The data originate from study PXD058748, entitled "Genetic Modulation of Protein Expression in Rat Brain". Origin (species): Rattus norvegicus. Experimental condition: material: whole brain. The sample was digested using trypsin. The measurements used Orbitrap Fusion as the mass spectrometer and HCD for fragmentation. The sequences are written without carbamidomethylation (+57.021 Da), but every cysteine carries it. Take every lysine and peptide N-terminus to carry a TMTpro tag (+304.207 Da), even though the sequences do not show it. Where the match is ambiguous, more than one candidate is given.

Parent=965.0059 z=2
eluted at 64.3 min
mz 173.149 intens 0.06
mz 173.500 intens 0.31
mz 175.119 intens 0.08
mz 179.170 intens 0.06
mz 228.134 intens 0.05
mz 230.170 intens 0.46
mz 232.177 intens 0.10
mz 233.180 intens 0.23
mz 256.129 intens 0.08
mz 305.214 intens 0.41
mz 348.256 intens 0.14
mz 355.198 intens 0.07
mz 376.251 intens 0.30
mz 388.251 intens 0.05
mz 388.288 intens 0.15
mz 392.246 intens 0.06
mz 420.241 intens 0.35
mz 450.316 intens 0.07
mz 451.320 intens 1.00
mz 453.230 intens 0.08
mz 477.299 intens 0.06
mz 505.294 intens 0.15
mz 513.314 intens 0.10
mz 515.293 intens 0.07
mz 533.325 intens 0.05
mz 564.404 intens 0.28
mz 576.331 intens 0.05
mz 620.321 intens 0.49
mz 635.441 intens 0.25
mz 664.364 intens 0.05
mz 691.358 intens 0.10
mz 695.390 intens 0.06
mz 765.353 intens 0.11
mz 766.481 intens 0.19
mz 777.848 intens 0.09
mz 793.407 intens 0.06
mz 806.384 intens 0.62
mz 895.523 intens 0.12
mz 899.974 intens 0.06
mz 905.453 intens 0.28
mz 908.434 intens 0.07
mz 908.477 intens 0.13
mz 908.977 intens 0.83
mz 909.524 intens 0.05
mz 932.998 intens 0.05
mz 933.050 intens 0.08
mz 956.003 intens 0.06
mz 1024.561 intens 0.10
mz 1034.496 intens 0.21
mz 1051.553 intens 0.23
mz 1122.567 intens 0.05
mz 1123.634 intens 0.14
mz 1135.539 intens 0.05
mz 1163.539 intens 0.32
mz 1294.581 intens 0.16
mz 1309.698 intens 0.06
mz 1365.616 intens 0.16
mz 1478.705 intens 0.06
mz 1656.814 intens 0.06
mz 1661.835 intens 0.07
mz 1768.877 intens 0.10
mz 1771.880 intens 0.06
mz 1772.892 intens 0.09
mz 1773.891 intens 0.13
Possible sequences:
* AEDADVEEMALK, 99%
Modified residues: only the fixed ones; Molecular formula: C70[13C]14H139N15[15N]4O29S; Monoisotopic mass: 1928.0058 Da; Mass error: -4.4 ppm; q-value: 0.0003; Species: Rattus norvegicus; Observed mass: 1927.997 Da; Order not shown by the fragments: none
Ions assigned:
  305.214 whole tag
  348.256 a1+
  376.251 b1+
  451.320 y1+
  477.299 a2+
  505.294 b2+
  564.404 y2+
  620.321 b3+
  635.441 y3+
  691.358 b4+
  766.481 y4+
  806.384 b5+
  895.523 y5+
  905.453 b6+
  956.003 prec-H2O++
  1024.561 y6+
  1034.496 b7+
  1123.634 y7+
  1135.539 a8+
  1163.539 b8+
  1294.581 b9+
  1309.698 y9+
  1365.616 b10+
  1478.705 b11+